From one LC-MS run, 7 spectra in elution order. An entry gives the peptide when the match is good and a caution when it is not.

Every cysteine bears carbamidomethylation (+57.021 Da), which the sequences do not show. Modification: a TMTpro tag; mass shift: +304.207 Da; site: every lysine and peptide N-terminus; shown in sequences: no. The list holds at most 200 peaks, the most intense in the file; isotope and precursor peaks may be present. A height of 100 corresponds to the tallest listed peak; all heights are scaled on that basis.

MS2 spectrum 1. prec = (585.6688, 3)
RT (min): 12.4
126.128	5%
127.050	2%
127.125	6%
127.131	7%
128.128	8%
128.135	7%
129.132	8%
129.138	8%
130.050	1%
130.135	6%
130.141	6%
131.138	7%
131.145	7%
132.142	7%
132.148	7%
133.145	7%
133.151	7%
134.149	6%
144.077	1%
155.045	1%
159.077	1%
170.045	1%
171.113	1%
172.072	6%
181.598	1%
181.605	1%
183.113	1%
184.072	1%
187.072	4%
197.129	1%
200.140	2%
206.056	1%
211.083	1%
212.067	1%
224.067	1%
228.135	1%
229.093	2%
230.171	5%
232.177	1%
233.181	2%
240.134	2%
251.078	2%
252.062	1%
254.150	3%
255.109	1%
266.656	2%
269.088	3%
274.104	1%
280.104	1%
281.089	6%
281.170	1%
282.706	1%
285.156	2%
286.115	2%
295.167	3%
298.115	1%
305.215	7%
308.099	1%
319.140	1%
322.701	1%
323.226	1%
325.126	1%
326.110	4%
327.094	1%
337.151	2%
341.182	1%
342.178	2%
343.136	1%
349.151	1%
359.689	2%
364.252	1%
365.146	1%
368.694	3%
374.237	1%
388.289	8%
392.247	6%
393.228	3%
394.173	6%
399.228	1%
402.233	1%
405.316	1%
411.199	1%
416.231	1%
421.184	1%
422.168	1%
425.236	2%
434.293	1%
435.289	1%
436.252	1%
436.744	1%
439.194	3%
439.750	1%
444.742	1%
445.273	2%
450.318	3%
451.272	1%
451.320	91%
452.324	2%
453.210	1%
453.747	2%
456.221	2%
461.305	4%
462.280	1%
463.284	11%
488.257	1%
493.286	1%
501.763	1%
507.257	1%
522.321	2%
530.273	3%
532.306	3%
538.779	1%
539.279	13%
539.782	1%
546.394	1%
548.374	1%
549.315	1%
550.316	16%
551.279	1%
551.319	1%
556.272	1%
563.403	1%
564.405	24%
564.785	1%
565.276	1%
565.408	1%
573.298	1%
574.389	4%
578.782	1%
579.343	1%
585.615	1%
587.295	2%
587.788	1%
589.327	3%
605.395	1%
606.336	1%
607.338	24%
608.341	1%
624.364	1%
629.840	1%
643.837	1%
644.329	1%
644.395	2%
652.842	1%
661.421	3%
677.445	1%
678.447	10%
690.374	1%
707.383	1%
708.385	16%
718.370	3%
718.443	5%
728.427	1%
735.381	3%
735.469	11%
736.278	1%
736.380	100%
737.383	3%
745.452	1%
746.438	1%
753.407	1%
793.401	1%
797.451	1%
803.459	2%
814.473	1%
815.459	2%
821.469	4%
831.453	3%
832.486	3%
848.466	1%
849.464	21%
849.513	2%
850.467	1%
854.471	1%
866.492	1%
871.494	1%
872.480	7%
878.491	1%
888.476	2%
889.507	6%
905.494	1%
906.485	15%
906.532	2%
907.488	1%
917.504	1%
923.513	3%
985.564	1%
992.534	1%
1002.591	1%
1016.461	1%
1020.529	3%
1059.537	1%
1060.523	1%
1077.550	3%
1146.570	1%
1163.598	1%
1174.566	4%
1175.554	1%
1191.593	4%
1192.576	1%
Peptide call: SASGELGNGNIK - confident
Fragment matches: 126.128: reporter, 127.125: reporter, 127.131: reporter, 128.128: reporter, 128.135: reporter, 129.132: reporter, 129.138: reporter, 130.135: reporter, 130.141: reporter, 131.138: reporter, 131.145: reporter, 132.142: reporter, 132.148: reporter, 133.145: reporter, 133.151: reporter, 134.149: reporter, 144.077: GN-CO internal, 159.077: AS internal, 171.113: LG internal, 172.072: GN internal, 187.072: GE internal, 200.140: NI-CO internal, 228.135: NI internal, 229.093: GNG internal, 274.104: SGE internal, 282.706: y2(2+), 285.156: LGN internal, 286.115: NGN internal, 305.215: intact tag, 342.178: LGNG internal, 343.136: GNGN internal, 364.252: a1, 392.247: b1, 434.293: y1-NH3, 435.289: a2, 445.273: b2-H2O, 451.320: y1, 452.324: y1 13C, 463.284: b2, 522.321: a3, 532.306: b3-H2O, 546.394: y2-H2O, 550.316: b3, 551.319: b3 13C, 564.405: y2, 565.408: y2 13C, 579.343: a4, 589.327: b4-H2O, 607.338: b4, 608.341: b4 13C, 661.421: y3-NH3, 678.447: y3, 708.385: a5, 718.370: b5-H2O, 718.443: y4-NH3, 735.469: y4, 736.380: b5, 737.383: b5 13C, 821.469: a6, 831.453: b6-H2O, 832.486: y5-NH3, 849.464: b6, 849.513: y5, 850.467: b6 13C, 878.491: a7, 888.476: b7-H2O, 889.507: y6-NH3, 906.485: b7, 906.532: y6, 907.488: b7 13C, 992.534: a8, 1002.591: y7-NH3, 1020.529: b8, 1059.537: b9-H2O, 1060.523: b9-NH3, 1077.550: b9, 1163.598: a10, 1174.566: b10-NH3, 1191.593: b10

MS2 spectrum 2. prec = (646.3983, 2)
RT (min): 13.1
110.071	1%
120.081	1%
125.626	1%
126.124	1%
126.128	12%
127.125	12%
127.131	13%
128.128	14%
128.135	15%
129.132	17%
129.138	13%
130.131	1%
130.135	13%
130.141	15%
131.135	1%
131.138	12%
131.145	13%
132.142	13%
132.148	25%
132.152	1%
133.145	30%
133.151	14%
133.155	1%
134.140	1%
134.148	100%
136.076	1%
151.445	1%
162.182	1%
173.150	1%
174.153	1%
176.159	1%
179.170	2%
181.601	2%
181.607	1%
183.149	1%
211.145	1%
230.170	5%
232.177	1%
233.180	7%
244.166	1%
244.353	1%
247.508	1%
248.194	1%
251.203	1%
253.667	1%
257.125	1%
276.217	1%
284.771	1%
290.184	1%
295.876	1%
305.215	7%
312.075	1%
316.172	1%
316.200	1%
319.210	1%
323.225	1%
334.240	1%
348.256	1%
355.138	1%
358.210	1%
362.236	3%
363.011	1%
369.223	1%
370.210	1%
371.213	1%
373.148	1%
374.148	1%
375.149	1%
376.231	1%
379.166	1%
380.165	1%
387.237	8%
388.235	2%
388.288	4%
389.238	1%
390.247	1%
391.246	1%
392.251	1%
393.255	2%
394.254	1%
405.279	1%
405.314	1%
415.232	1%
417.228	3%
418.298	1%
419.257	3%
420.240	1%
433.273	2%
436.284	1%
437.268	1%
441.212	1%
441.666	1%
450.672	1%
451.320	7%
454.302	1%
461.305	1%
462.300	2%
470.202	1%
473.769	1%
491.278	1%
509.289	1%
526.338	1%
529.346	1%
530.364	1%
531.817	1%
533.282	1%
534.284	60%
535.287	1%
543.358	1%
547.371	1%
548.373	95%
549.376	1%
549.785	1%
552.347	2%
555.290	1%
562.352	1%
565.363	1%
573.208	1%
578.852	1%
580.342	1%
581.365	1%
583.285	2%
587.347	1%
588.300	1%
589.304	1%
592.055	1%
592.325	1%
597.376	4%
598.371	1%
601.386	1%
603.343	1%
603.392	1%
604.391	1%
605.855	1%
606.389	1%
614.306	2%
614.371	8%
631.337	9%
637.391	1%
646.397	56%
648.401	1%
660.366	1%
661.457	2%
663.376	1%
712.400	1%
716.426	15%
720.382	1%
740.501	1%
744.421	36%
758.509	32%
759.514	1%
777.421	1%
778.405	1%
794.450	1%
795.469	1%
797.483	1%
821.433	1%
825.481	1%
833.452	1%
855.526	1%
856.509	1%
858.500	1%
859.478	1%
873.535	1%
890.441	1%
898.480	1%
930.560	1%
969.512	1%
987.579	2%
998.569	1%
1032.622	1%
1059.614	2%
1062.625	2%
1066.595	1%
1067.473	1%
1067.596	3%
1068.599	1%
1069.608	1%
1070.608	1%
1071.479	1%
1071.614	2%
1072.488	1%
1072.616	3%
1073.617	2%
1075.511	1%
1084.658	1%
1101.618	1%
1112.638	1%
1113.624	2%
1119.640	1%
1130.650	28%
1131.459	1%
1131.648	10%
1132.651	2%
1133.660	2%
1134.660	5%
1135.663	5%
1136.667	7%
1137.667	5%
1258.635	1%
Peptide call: GGDPIPK - confident
Fragment matches: 126.124: reporter, 126.128: reporter, 127.125: reporter, 127.131: reporter, 128.128: reporter, 128.135: reporter, 129.132: reporter, 129.138: reporter, 130.131: reporter, 130.135: reporter, 130.141: reporter, 131.135: reporter, 131.138: reporter, 131.145: reporter, 132.142: reporter, 132.148: reporter, 132.152: reporter, 133.145: reporter, 133.151: reporter, 133.155: reporter, 134.140: reporter, 134.148: reporter, 183.149: PI-CO internal, 211.145: PI internal, 305.215: intact tag, 334.240: a1, 362.236: b1, 419.257: b2, 437.268: y5(2+), 451.320: y1, 530.364: y2-H2O, 534.284: b3, 535.287: b3 13C, 548.373: y2, 549.376: y2 13C, 603.343: a4, 631.337: b4, 637.391: precursor-H2O(2+), 646.397: precursor(2+), 661.457: y3, 716.426: a5, 740.501: y4-H2O, 744.421: b5, 758.509: y4, 759.514: y4 13C, 855.526: y5-H2O, 856.509: y5-NH3, 873.535: y5, 930.560: y6

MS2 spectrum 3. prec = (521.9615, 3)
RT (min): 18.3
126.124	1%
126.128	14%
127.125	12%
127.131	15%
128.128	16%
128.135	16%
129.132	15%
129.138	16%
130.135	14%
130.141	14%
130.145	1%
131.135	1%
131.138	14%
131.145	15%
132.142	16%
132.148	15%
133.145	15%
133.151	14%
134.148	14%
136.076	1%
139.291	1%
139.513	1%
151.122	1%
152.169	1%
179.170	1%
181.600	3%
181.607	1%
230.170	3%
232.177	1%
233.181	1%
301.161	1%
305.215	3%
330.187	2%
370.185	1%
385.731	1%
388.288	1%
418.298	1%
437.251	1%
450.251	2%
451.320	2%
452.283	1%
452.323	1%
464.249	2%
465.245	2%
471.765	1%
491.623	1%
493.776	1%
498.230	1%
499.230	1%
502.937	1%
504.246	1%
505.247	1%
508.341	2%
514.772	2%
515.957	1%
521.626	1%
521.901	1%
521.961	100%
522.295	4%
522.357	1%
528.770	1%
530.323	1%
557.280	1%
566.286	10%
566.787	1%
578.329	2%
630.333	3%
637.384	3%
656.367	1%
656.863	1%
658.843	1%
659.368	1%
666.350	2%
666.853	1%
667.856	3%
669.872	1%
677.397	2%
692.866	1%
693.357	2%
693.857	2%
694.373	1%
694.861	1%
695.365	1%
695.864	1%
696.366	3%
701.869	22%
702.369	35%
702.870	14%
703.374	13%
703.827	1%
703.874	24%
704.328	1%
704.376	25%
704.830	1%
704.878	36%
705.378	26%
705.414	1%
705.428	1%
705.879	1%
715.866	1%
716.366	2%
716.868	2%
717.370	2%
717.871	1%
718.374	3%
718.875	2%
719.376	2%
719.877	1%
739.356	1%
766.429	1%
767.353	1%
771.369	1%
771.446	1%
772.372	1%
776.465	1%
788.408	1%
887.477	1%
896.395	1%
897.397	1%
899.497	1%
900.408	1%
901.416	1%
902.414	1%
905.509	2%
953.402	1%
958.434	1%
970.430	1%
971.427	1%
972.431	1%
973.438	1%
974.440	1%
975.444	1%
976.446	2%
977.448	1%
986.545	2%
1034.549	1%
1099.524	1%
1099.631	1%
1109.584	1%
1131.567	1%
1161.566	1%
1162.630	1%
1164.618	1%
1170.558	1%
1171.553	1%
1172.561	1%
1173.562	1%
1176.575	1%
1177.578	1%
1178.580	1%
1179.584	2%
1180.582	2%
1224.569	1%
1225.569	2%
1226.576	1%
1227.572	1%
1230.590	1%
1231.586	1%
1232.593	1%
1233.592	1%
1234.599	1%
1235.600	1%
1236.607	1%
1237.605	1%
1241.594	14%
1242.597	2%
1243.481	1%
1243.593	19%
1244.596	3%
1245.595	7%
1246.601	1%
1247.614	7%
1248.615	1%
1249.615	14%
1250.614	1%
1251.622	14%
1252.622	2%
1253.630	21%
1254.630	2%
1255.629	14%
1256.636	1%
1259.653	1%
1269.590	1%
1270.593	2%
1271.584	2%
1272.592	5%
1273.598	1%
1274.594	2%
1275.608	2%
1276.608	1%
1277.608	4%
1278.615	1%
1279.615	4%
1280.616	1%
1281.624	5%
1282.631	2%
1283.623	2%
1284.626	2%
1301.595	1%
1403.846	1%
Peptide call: CIVVEEGK, carrying a sodium ion in place of a proton (+21.982 Da) at an undetermined site - possible
Fragment matches: 126.124: reporter, 126.128: reporter, 127.125: reporter, 127.131: reporter, 128.128: reporter, 128.135: reporter, 129.132: reporter, 129.138: reporter, 130.135: reporter, 130.141: reporter, 130.145: reporter, 131.135: reporter, 131.138: reporter, 131.145: reporter, 132.142: reporter, 132.148: reporter, 133.145: reporter, 133.151: reporter, 134.148: reporter, 305.215: intact tag, 330.187: y3(2+), 437.251: a1, 451.320: y1, 452.323: y1 13C, 465.245: b1, 493.776: y6(2+), 508.341: y2, 515.957: precursor-H2O(3+), 521.961: precursor(3+), 522.295: precursor(3+) 13C, 578.329: b2, 659.368: y3, 677.397: b3, 776.465: b4, 788.408: y4, 887.477: y5, 905.509: b5, 986.545: y6, 1099.631: y7

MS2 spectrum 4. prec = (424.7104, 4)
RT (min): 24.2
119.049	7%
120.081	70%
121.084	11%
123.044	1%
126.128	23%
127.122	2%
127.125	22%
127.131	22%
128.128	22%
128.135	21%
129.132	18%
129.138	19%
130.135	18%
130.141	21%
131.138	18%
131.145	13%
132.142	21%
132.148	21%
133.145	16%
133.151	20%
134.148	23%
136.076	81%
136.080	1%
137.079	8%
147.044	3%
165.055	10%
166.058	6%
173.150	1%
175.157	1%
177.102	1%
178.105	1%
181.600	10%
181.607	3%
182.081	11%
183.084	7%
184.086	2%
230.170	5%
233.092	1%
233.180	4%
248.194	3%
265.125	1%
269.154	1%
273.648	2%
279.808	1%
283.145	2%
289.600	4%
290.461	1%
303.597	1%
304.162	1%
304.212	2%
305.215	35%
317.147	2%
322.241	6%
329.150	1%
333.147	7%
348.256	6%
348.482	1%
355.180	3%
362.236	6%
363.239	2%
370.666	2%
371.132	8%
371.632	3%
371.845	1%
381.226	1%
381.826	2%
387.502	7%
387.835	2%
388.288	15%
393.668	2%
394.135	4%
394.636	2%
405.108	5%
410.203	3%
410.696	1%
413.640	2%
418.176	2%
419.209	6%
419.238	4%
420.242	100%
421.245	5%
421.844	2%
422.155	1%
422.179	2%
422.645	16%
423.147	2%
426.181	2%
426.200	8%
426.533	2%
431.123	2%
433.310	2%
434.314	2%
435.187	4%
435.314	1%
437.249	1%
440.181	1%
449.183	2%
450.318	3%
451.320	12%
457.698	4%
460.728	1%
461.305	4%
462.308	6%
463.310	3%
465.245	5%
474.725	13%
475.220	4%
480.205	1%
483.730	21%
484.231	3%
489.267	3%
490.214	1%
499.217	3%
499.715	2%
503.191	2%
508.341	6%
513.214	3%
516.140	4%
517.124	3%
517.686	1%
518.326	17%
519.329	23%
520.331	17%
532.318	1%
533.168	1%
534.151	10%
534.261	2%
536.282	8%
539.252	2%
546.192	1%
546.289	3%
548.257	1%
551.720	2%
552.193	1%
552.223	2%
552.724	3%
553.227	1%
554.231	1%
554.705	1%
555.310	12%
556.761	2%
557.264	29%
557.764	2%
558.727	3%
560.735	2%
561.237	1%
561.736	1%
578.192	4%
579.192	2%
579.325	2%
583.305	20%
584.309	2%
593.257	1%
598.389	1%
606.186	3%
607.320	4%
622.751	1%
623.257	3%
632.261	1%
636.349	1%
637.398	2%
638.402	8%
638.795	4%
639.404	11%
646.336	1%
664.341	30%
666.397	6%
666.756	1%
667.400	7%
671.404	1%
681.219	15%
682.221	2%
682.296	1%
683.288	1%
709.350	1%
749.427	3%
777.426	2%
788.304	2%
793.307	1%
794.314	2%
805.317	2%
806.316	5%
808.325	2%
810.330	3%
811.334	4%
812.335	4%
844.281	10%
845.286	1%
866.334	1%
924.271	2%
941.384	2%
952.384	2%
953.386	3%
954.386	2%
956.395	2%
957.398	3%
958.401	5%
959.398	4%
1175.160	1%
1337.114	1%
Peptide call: no peptide assigned

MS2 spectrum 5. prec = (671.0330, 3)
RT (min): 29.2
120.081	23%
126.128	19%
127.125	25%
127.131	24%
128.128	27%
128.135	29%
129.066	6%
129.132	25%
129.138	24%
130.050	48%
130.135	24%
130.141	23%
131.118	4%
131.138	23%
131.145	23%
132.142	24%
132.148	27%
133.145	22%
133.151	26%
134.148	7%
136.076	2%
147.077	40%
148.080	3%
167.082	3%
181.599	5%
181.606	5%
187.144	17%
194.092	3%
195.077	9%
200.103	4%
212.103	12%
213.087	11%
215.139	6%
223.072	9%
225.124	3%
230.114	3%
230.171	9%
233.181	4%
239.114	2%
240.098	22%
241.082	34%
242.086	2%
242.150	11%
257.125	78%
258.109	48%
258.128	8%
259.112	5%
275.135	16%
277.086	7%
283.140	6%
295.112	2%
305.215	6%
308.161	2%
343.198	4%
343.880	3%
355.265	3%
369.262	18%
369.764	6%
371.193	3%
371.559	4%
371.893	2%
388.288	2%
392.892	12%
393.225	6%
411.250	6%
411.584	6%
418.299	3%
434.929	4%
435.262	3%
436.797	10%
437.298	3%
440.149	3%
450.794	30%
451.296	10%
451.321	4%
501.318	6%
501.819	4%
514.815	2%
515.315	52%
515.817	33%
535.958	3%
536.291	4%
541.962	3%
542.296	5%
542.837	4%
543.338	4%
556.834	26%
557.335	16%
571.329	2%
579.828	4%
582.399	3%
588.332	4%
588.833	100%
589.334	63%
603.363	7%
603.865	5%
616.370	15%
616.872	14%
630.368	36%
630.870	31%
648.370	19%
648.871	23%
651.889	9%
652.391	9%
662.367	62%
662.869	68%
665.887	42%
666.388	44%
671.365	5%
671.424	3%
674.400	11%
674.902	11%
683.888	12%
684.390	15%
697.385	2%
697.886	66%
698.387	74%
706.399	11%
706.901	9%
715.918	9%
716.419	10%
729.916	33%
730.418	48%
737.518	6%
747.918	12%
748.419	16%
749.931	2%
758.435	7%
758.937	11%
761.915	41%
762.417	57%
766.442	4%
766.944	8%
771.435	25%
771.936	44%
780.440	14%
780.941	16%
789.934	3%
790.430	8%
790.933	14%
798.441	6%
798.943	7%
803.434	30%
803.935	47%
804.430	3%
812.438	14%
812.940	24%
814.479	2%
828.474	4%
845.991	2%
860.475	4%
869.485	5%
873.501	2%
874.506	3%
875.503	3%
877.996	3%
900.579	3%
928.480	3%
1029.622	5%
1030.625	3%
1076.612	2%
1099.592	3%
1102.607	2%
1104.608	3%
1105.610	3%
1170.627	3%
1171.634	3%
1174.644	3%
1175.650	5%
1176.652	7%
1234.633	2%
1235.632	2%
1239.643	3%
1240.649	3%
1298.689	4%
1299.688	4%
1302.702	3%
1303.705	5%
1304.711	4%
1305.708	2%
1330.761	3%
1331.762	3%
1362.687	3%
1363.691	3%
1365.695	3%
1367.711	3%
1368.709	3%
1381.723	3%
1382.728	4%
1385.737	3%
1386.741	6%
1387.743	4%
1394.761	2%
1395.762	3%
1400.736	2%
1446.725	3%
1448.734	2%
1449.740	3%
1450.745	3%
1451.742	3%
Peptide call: KYEM(ox)FAQTLQQ - confident
Fragment matches: 120.081: Imm-F, 126.128: reporter, 127.125: reporter, 127.131: reporter, 128.128: reporter, 128.135: reporter, 129.066: y1-H2O, 129.132: reporter, 129.138: reporter, 130.135: reporter, 130.141: reporter, 131.138: reporter, 131.145: reporter, 132.142: reporter, 132.148: reporter, 133.145: reporter, 133.151: reporter, 134.148: reporter, 136.076: Imm-Y, 147.077: y1, 148.080: y1 13C, 257.125: y2-H2O, 258.109: y2-NH3, 258.128: y2-H2O 13C, 259.112: y2-NH3 13C, 275.135: y2, 305.215: intact tag, 343.198: QTL internal, 369.262: b1(2+), 369.764: b1(2+) 13C, 371.193: y3-NH3, 440.149: YEM(ox) internal, 450.794: b2(2+), 451.296: b2(2+) 13C, 515.315: b3(2+), 515.817: b3(2+) 13C, 579.828: b4-H2O(2+), 588.833: b4(2+), 589.334: b4(2+) 13C, 662.367: b5(2+), 662.869: b5(2+) 13C, 697.886: b6(2+), 698.387: b6(2+) 13C, 737.518: b1, 761.915: b7(2+), 762.417: b7(2+) 13C, 803.434: b8-H2O(2+), 803.935: b8-H2O(2+) 13C, 804.430: b8-H2O(2+) 13C2, 812.438: b8(2+), 812.940: b8(2+) 13C, 860.475: b9-NH3(2+), 900.579: b2, 1029.622: b3, 1030.625: b3 13C, 1176.652: b4, 1330.761: b6-CH4SO, 1331.762: b6-CH4SO 13C, 1394.761: b6, 1395.762: b6 13C

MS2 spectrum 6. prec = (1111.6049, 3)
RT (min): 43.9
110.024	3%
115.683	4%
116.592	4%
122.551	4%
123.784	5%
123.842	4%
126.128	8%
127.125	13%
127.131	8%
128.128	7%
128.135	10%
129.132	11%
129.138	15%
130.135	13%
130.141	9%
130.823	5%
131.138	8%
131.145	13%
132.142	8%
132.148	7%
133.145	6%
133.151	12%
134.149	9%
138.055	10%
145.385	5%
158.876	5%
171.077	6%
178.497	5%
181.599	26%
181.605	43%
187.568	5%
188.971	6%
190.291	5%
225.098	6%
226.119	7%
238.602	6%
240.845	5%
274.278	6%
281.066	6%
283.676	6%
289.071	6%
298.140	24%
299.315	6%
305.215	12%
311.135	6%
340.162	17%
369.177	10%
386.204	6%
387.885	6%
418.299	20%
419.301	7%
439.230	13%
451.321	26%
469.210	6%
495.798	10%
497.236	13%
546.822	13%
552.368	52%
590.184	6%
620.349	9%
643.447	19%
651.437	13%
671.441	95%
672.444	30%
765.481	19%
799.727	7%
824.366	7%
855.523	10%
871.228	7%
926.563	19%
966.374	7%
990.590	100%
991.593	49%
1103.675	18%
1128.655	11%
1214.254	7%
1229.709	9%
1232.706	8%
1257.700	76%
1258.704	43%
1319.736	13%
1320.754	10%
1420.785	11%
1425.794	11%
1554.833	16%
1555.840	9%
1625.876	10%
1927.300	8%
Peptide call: LGPVPSATTEPAEAQSATSELPQNVTK picked at isotope +1 - confident
Fragment matches: 126.128: reporter, 127.125: reporter, 127.131: reporter, 128.128: reporter, 128.135: reporter, 129.132: reporter, 129.138: reporter, 130.135: reporter, 130.141: reporter, 131.138: reporter, 131.145: reporter, 132.142: reporter, 132.148: reporter, 133.145: reporter, 133.151: reporter, 134.149: reporter, 226.119: PQ internal, 298.140: EPA internal, 305.215: intact tag, 340.162: PQN internal, 369.177: PAEA internal, 418.299: b1, 419.301: b1 13C, 439.230: PQNV internal, 451.321: y1, 495.798: y6(2+), 497.236: PAEAQ internal, 552.368: y2, 643.447: a4, 651.437: y3, 671.441: b4, 672.444: b4 13C, 765.481: y4, 855.523: b6, 926.563: b7, 990.590: y6, 991.593: y6 13C, 1103.675: y7, 1128.655: b9, 1229.709: a10, 1232.706: y8, 1257.700: b10, 1258.704: b10 13C, 1420.785: y10, 1425.794: b12, 1554.833: b13, 1555.840: b13 13C, 1625.876: b14

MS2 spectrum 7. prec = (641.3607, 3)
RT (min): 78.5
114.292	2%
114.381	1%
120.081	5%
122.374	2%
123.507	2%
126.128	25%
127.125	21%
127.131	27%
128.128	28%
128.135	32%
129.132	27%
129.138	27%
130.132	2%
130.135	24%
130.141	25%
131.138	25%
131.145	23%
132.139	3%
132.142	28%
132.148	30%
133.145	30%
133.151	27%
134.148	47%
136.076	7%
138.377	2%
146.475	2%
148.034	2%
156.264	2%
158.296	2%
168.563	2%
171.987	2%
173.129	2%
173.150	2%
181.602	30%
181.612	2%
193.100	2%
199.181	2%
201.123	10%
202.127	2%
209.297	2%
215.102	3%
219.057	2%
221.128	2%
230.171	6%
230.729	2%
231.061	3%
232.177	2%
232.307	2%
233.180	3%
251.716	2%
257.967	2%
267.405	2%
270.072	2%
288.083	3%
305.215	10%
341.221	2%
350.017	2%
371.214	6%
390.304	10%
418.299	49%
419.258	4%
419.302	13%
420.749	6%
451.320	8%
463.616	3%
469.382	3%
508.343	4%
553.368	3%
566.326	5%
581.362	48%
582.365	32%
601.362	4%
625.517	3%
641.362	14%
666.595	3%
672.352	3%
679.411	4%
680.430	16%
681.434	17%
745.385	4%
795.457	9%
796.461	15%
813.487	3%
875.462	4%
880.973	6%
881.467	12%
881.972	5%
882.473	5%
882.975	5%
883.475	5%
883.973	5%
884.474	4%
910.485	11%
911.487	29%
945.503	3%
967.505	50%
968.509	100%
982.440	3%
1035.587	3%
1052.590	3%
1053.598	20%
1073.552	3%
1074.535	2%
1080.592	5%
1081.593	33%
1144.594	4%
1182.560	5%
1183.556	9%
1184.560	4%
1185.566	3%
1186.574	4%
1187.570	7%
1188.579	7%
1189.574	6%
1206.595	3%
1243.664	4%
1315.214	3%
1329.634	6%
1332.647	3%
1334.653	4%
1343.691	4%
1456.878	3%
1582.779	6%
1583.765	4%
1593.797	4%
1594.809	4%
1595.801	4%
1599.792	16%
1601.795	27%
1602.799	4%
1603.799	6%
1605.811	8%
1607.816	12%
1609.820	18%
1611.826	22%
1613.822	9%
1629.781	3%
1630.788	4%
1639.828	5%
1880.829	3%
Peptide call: NFIVWLEDQK with a sodium ion in place of a proton (+21.982 Da) (unlocalised) - unlikely
Fragment matches: 120.081: Imm-F, 126.128: reporter, 127.125: reporter, 127.131: reporter, 128.128: reporter, 128.135: reporter, 129.132: reporter, 129.138: reporter, 130.132: reporter, 130.135: reporter, 130.141: reporter, 131.138: reporter, 131.145: reporter, 132.139: reporter, 132.142: reporter, 132.148: reporter, 133.145: reporter, 133.151: reporter, 134.148: reporter, 305.215: intact tag, 419.258: b1, 451.320: y1, 566.326: b2, 641.362: precursor(3+), 679.411: b3, 1144.594: y6, 1243.664: y7, 1343.691: b8

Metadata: Organism of origin: Mus musculus. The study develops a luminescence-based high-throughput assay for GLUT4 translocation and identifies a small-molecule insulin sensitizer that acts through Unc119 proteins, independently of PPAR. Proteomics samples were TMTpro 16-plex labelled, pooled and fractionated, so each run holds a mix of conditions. Reduction, alkylation, SP3 cleanup, trypsin/Lys-C digestion, TMTpro-16plex labelling, pooling, basic pH reverse-phase fractionation (24 fractions, 12 analysed), stage-tip desalting, LC-MS/MS on Orbitrap Eclipse. The digesting enzyme was trypsin. Instrument and fragmentation method: Orbitrap Eclipse, HCD.